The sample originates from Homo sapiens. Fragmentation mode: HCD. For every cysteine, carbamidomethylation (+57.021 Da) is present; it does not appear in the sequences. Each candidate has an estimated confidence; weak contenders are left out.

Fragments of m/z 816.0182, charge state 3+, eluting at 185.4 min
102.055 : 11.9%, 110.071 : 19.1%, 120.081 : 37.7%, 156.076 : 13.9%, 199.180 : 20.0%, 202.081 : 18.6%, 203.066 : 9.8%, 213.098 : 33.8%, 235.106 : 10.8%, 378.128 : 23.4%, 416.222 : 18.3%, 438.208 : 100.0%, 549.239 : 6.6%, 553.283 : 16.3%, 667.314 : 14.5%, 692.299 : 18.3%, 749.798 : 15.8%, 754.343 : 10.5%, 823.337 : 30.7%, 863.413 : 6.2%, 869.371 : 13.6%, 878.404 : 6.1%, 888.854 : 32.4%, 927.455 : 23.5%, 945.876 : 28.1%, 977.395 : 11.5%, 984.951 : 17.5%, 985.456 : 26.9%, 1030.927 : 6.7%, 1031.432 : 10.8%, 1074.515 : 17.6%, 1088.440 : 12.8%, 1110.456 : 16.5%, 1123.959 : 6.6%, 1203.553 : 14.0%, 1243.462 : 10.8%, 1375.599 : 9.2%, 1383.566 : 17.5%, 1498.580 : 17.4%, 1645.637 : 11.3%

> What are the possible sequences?
1) LLSVHDFDFEGDSDDSTQPQGH [99%]

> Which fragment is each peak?
156.08	y1
213.10	y2
438.21	y4
667.31	y6
754.34	y7
869.37	y8
1243.46	y12
1110.46	y20++
927.46	b8
1074.52	b9
1203.55	b10
1375.60	b12
549.24	y5-NH3
199.18	a2
203.07	int DS
378.13	int DFD
102.06	E immonium
110.07	H immonium
120.08	F immonium

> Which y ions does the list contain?
y1, y2, y4, y6, y7, y8, y12 and y20.

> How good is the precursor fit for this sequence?
Against the calculated m/z of 816.0192, the error is -1.2 ppm.